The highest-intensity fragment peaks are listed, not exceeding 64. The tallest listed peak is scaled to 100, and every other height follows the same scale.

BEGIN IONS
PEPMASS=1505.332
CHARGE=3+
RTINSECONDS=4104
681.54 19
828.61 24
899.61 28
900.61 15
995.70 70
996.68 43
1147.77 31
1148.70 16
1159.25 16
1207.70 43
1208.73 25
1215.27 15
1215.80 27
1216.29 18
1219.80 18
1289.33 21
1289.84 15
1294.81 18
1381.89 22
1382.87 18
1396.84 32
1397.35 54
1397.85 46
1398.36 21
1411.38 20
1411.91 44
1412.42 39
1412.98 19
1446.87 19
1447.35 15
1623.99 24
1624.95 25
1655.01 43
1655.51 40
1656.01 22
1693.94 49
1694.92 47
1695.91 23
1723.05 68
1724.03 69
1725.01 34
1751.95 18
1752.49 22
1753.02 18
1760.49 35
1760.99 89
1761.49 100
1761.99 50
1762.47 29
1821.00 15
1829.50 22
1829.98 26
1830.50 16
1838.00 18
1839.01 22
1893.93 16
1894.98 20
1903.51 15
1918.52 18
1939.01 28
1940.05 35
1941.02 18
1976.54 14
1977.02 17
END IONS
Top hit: AGNSAYFFHPDNQEDAEAITHLFTDVQNSFTFAFGGNYDR
Conf.: highly likely
Elemental formula: C203H277N53O66
Calculated monoisotopic mass: 4512.9948 Da
Matched intensity: 47%
Bond coverage: 15 of 39
Residues whose order the peaks leave open: A1-H9, P10-D11, N12-D15, A16-E17, A18-L22, Q27-N28, T31-F32, G35-R40
Identified fragments: 681.54: y(6), 828.61: y(7), 899.61: y(8), 900.61: y(8) iso1, 995.70: b(9), 996.68: b(9) iso1, 1147.77: y(10), 1148.70: y(10) iso1, 1207.70: b(11), 1208.73: b(11) iso1, 1215.27: b(22)^2, 1294.81: y(11), 1381.89: y(12), 1382.87: y(12) iso1, 1396.84: b(25)^2, 1411.38: y(25)^2, 1623.99: y(14), 1624.95: y(14) iso1, 1693.94: b(15), 1694.92: b(15) iso1, 1723.05: y(15), 1724.03: y(15) iso1, 1760.49: y(31)^2, 1821.00: y(16)-NH3, 1838.00: y(16), 1839.01: y(16) iso1, 1893.93: b(17), 1894.98: b(17) iso1, 1939.01: y(17), 1940.05: y(17) iso1

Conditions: Conditions of this sample: organism: Mus musculus; material: cerebral cortex; time: adult; extract: N-glycopeptides (HILIC and multi-lectin enrichment, PNGase F deglycosylated); fraction: 11. Digestion was done with trypsin. These are CID spectra acquired on Orbitrap Fusion Lumos. Fragments were measured at unit resolution, so match them within 0.5 m/z.